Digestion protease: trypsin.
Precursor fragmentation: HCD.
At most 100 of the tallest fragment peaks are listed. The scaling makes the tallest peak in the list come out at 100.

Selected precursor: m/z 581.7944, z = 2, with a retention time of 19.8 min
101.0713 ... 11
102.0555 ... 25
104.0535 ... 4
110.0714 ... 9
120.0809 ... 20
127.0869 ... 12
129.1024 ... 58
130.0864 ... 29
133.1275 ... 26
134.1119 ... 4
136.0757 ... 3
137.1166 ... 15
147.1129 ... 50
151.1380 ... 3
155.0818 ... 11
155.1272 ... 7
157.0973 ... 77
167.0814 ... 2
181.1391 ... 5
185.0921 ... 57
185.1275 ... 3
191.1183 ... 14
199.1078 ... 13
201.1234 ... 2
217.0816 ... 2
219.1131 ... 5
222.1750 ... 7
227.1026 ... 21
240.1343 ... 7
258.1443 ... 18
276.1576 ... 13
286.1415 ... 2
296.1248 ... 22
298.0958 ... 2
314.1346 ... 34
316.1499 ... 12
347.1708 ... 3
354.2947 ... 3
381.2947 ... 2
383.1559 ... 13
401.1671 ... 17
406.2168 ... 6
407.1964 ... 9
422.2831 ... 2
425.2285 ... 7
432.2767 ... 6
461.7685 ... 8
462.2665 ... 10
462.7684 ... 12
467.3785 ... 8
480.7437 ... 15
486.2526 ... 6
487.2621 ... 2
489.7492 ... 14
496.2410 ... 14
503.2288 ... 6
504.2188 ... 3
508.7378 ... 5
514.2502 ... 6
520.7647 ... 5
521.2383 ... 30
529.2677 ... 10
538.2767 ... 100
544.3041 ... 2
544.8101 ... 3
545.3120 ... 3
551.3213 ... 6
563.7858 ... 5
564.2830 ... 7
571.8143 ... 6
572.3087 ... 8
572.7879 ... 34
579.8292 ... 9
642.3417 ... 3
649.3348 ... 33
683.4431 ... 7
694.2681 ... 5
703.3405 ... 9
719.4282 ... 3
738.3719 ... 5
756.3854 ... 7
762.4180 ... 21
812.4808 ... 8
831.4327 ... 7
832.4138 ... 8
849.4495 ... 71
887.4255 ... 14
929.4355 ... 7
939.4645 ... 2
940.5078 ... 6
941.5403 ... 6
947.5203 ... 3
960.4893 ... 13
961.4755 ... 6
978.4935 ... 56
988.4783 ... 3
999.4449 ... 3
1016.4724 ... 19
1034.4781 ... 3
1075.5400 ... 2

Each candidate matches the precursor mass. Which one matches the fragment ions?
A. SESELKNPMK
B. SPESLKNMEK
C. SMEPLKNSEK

Selected: B, SPESLKNMEK.

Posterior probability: 0.99
Labelled peaks: 147.11 = y1; 276.16 = y2; 407.20 = y3; 521.24 = y4; 649.33 = y5; 762.42 = y6; 849.45 = y7; 425.23 = y7++; 978.49 = y8; 489.75 = y8++; 1075.54 = y9; 538.28 = y9++; 185.09 = b2; 314.13 = b3; 401.17 = b4; 514.25 = b5; 642.34 = b6; 756.39 = b7; 887.43 = b8; 1016.47 = b9; 508.74 = b9++; 129.10 = y1-H2O; 130.09 = y1-NH3; 258.14 = y2-H2O; 503.23 = y4-H2O; 831.43 = y7-H2O; 960.49 = y8-H2O; 480.74 = y8-H2O++; 529.27 = y9-H2O++; 167.08 = b2-H2O; 296.12 = b3-H2O; 383.16 = b4-H2O; 496.24 = b5-H2O; 738.37 = b7-H2O; 999.44 = b9-NH3; 157.10 = a2; 286.14 = a3; 486.25 = a5; 988.48 = a9; 572.79 = parent-H2O++; 199.11 = int PE-CO; 201.12 = int SL; 217.08 = int ES; 227.10 = int PE; 102.06 = imm(E); 104.05 = imm(M)